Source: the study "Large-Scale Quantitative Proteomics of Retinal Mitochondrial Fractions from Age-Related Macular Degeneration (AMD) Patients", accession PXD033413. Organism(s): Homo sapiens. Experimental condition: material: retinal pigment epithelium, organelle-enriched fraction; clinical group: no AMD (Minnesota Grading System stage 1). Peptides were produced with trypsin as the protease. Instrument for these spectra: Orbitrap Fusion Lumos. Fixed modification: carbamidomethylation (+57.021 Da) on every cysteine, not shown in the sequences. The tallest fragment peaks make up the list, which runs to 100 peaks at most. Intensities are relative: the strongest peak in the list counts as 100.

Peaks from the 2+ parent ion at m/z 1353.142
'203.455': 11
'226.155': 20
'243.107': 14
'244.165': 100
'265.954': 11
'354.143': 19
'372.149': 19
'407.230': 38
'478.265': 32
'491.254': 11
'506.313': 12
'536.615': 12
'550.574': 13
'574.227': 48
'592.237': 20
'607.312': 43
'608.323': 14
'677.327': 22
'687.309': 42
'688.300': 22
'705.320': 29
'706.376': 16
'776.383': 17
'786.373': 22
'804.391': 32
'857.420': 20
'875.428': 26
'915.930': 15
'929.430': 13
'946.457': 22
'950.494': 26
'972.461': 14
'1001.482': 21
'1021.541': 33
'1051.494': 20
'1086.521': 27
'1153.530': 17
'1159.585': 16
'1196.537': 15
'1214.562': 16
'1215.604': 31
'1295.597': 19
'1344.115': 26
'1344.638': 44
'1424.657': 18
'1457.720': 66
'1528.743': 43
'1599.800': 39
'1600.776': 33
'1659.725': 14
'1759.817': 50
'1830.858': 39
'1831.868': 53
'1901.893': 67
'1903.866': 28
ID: EGGQYGLVAACAAGGQGHAMIVEAYPK
Probability correct: 0.99
Molecular formula: C117H181N33O37S2
Monoisotopic mass: 2704.2738 Da
Bonds covered: 17 of 26
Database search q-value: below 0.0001
Marked peaks: 226.16 = y2-H2O, 243.11 = int GGQ, 244.17 = y2, 354.14 = b4-H2O, 372.15 = b4, 407.23 = y3, 478.27 = y4, 574.23 = b6-H2O, 592.24 = b6, 607.31 = y5, 677.33 = a7, 687.31 = b7-H2O, 688.30 = b7-NH3, 705.32 = b7, 706.38 = y6, 786.37 = b8-H2O, 804.39 = b8, 857.42 = b9-H2O, 875.43 = b9, 915.93 = y18++, 929.43 = b10-NH3, 946.46 = b10, 950.49 = y8, 1021.54 = y9, 1215.60 = y11, 1344.12 = precursor-H2O++, 1344.64 = precursor-NH3++, 1457.72 = y14, 1528.74 = y15, 1599.80 = y16, 1759.82 = y17, 1830.86 = y18, 1831.87 = y18 isotope, 1901.89 = y19